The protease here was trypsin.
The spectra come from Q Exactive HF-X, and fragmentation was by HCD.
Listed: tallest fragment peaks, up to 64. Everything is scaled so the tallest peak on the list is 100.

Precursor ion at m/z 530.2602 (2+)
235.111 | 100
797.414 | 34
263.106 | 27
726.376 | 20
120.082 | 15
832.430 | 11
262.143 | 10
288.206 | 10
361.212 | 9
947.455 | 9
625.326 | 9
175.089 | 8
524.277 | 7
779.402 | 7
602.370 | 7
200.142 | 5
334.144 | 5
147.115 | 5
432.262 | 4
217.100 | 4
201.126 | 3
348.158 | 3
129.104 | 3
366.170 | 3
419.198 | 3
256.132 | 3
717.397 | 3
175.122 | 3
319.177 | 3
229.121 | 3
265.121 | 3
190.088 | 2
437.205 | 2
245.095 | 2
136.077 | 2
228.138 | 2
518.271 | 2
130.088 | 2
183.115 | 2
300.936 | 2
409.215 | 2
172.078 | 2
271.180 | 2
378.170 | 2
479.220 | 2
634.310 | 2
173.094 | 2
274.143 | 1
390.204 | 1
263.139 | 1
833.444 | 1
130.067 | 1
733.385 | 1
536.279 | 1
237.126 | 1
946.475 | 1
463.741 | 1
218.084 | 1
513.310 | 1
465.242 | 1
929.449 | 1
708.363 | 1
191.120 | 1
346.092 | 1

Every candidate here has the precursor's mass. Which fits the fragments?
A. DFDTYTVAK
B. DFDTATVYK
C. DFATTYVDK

DFATTYVDK, choice C. Counting the matched b and y ions gives 3 for A, 3 for B and 9 for C.

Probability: 0.99
Explained peaks: 235.111 [a2] | 797.414 [y7] | 263.106 [b2] | 726.376 [y6] | 120.082 [imm(F)] | 262.143 [y2] | 361.212 [y3] | 625.326 [y5] | 524.277 [y4] | 779.402 [y7-H2O] | 334.144 [b3] | 147.115 [y1] | 348.158 [int TTY-H2O] | 129.104 [y1-H2O] | 366.170 [int TTY] | 256.132 [int ATT-H2O] | 265.121 [int TY] | 437.205 [int ATTY] | 245.095 [b2-H2O] | 136.077 [imm(Y)] | 130.088 [y1-NH3] | 378.170 [int YVD] | 479.220 [int TYVD] | 173.094 [int AT] | 274.143 [int ATT] | 390.204 [y7-H2O^2] | 237.126 [int TY-CO] | 463.741 [y8-H2O^2] | 465.242 [int TTYV] | 708.363 [y6-H2O]